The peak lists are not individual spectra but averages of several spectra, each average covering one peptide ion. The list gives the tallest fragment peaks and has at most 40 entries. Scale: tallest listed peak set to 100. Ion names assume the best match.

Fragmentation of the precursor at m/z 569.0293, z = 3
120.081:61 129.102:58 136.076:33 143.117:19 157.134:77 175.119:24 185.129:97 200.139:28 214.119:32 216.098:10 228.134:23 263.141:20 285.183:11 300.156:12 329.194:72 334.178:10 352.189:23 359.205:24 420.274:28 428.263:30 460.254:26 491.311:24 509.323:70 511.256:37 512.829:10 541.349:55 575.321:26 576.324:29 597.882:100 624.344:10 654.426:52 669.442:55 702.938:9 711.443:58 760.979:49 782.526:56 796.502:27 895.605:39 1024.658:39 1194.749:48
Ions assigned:
175.119: y1 +R
329.194: y3 +PG
428.263: y4 +V
541.349: y5 +L
669.442: y6 +K
782.526: y7 +L
895.605: y8 +I
1024.658: y9 +E
512.829: y9 2+
1194.749: y11 +GL
597.882: y11 2+
654.426: y12 2+ +I
711.443: y13 2+ +N
760.979: y14 2+ +V
796.502: y15 2+ +A
185.129: b2 +LA
702.938: y13-NH3 2+
157.134: a2
200.139: internal NI-CO
214.119: internal VN
228.134: internal NI
300.156: internal GLE
Sequence: LAVNIGLEILKLVPGR (prob. 99%)
Modified residues: none | Theoretical neutral mass: 1704.0662 Da | From protein: Transaldolase B (talB, P0A870) | Position in protein: 77-92 | Protein's organism: Escherichia coli

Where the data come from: Organism of origin: Escherichia coli. Ion dissociation was performed by HCD.